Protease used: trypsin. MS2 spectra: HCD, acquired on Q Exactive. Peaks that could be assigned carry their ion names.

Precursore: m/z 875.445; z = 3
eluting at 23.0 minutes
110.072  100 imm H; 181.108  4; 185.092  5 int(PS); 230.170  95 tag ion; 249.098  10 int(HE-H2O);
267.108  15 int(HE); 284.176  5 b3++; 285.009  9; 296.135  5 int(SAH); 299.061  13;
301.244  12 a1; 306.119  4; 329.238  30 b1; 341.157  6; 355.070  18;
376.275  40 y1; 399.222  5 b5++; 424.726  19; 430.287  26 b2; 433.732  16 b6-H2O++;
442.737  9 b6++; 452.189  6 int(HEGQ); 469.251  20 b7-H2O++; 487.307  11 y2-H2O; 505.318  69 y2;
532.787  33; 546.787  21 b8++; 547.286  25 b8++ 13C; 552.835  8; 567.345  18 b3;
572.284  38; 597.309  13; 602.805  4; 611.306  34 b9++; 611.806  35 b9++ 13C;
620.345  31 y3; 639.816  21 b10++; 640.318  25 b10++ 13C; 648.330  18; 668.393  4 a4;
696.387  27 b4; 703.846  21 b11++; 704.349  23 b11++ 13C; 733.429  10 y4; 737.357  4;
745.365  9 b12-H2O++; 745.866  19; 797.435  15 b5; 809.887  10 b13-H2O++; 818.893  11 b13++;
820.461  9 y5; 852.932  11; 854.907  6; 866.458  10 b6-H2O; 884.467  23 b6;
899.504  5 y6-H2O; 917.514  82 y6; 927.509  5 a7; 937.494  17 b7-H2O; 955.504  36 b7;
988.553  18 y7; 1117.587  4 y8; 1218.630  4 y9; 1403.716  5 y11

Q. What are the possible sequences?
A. [+229.1629]-VTHETSAHEGQTEAPSIDEK[+229.1629] (prob. 0.99)

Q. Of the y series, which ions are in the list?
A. y1, y2, y3, y4, y5, y6, y7, y8, y9 and y11.

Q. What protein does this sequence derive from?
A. Ubiquitin carboxyl-terminal hydrolase isozyme L3 (Uchl3, Q9JKB1), residues 146 to 165 (not unique: other genes encoding it, 1).